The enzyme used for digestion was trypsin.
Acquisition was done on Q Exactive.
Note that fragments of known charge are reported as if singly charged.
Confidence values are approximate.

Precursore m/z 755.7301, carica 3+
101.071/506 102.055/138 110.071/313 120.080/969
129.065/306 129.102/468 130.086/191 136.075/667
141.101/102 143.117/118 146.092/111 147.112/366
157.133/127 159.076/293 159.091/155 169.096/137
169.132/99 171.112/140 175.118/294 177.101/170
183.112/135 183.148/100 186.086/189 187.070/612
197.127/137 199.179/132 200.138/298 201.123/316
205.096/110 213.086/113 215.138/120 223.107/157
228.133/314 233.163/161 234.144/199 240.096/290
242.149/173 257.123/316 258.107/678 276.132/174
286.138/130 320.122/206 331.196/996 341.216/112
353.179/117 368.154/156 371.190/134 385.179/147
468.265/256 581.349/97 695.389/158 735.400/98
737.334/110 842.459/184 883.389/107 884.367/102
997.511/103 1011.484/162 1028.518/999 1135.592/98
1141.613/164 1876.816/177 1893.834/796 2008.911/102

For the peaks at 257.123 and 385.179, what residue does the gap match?
The spacing of 128.056 matches glutamine (Q), whose residue mass is 128.059.

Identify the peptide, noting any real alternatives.
#1 AGQQQQLEQLIGEFNLGHVR: secure

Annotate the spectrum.
1028.518 (y9+) | 120.080 (immonium F) | 101.071 (a2+) | 257.123 (b3+) | 110.071 (immonium H) | 129.065 (b2+) | 175.118 (y1+) | 240.096 (b3-NH3+) | 468.265 (y4+) | 842.459 (y7+) | 1141.613 (y10+) | 1011.484 (b9+) | 695.389 (y6+) | 368.154 (b4-NH3+) | 385.179 (b4+) | 102.055 (immonium E) | 371.190 (internal QLE) | 353.179 (internal QLE-H2O) | 581.349 (y5+)

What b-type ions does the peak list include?
b2, b3, b4 and b9.